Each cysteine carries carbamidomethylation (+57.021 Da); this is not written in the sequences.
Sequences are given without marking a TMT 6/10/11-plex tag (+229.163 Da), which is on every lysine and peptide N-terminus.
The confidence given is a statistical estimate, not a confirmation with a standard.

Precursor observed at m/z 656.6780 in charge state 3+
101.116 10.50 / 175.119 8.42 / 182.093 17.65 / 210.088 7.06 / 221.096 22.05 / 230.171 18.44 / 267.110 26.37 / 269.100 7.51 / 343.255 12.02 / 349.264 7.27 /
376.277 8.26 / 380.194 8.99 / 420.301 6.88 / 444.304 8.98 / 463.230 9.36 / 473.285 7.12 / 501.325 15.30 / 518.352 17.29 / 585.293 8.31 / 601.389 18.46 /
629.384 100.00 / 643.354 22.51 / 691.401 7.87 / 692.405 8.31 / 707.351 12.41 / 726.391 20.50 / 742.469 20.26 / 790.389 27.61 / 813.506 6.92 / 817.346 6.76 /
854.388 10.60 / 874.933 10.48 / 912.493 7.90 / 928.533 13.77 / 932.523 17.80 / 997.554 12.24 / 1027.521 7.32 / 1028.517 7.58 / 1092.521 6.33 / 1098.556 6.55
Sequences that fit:
1. LTGQIADSVM[+15.9949]SM[+15.9949]LNAR - 99%
Monoisotopic mass: 1967.0019 Da
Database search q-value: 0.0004
Species: Desulfitobacterium hafniense
Observed mass: 1967.012 Da
Marked peaks: [(175.119, "y1"), (230.171, "cleaved tag"), (343.255, "b1"), (444.304, "b2"), (473.285, "y4"), (501.325, "b3"), (601.389, "a4"), (629.384, "b4"), (643.354, "y6-CH4SO"), (707.351, "y6"), (742.469, "b5"), (790.389, "y7-CH4SO"), (813.506, "b6"), (854.388, "y7"), (928.533, "b7"), (997.554, "b8-H2O")]

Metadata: Organism: Desulfitobacterium hafniense DCB-2. Experimental condition: strain: DCB-2; material: cells; extract: OFF-Gel peptide fraction; fraction: 04. Enzymatic digestion was performed using trypsin. Which instrument and fragmentation? Orbitrap Fusion Lumos and HCD.